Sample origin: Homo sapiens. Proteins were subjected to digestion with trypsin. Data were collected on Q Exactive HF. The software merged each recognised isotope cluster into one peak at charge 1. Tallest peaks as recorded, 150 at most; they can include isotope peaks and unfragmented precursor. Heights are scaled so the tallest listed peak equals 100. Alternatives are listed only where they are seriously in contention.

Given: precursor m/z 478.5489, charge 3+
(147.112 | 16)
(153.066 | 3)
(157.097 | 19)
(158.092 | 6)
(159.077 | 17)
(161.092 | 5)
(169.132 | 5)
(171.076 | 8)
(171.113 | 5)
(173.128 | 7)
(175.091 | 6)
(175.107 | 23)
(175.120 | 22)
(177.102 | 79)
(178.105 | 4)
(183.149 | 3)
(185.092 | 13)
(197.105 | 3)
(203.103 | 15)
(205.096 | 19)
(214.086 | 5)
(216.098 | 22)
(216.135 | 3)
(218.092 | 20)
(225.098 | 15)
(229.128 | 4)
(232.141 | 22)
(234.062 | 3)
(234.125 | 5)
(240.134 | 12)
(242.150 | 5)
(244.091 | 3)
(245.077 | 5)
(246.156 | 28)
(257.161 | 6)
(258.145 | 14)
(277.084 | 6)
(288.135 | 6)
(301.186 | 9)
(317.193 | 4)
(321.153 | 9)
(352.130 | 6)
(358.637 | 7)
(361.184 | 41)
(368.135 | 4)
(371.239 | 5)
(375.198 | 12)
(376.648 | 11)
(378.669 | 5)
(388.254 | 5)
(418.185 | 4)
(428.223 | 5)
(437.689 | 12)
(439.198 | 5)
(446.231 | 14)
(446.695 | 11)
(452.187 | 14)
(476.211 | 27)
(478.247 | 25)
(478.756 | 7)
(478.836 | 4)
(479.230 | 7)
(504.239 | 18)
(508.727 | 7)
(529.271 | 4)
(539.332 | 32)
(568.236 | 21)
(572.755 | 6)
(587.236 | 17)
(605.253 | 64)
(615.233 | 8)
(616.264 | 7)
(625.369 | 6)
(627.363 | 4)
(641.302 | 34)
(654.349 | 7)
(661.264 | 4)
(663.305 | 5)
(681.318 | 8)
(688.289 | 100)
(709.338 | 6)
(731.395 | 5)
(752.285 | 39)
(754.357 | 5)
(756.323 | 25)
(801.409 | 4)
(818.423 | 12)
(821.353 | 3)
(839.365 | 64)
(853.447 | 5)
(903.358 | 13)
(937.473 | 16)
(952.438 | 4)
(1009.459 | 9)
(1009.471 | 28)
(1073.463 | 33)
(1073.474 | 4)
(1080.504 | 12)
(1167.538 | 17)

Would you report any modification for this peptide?
Yes. Modification list: oxidation on M7.

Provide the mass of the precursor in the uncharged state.
Applying (m/z − 1.00728) × 3 yields 1432.625 Da.

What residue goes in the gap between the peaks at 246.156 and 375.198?
Observed 129.042, residue mass 129.043, matched to glutamate (E).

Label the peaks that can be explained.
158.092,y1-NH3
175.107,a2
175.120,y1
185.092,b2-H2O
203.103,b2
216.098,int(SAG)
229.128,y2-NH3
242.150,int(AGI)
246.156,y2
321.153,y5 2+
375.198,y3
378.669,y6 2+
418.185,b5
452.187,y7 2+
504.239,y4
508.727,y8 2+
572.755,y10 2+
616.264,y11 2+
641.302,y5
756.323,y6
839.365,y7-CH4SO
903.358,y7
1009.471,y9-CH4SO
1073.463,y9
1080.504,y10-CH4SO
1167.538,y11-CH4SO

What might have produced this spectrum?
#1 TTSAGIM[+15.9949]DHEEAR, probability 0.99

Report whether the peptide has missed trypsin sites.
Missed cleavages: none.

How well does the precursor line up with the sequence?
Calculation gives m/z 478.5490, hence an error of -0.3 ppm.